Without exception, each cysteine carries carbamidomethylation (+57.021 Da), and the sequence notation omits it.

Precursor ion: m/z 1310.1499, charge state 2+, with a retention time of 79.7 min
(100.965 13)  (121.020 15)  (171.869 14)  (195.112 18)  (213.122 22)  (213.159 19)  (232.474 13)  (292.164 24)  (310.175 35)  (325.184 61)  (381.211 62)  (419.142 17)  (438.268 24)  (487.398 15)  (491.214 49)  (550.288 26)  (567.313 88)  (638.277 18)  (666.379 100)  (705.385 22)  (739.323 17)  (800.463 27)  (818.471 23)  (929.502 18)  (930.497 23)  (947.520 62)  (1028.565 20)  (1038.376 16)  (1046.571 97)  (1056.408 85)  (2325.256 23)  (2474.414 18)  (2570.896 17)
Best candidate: [Acetyl]-LGPAPLNLEVPTYEFTSDDMVIVG
ID confidence: 40%
Precursor neutral mass: 2618.285 Da
Annotation:
- PLNLEV internal, 666.379
- b10, 1046.571
- PLNLE internal, 567.313
- b9, 947.520
- b4, 381.211
- PLN internal, 325.184
- PTYE internal, 491.214
- b3, 310.175
- b8-H2O, 800.463
- b3-H2O, 292.164
- PLNL internal, 438.268
- b8, 818.471
- b9-NH3, 930.497
- b7, 705.385
- b2, 213.122
- b10-H2O, 1028.565
- VI internal, 213.159
- b2-H2O, 195.112
- PTYEF internal, 638.277
- b9-H2O, 929.502
- PTYEFT internal, 739.323
- TSDD internal, 419.142

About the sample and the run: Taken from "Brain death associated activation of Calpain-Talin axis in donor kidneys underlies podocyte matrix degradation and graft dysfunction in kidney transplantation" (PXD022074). Organism: Homo sapiens. The sample: run type: fraction series; material: kidney cortex biopsy, pooled; fraction: gel slice 19. The peptides come from proteins digested with trypsin. Run on Q Exactive HF.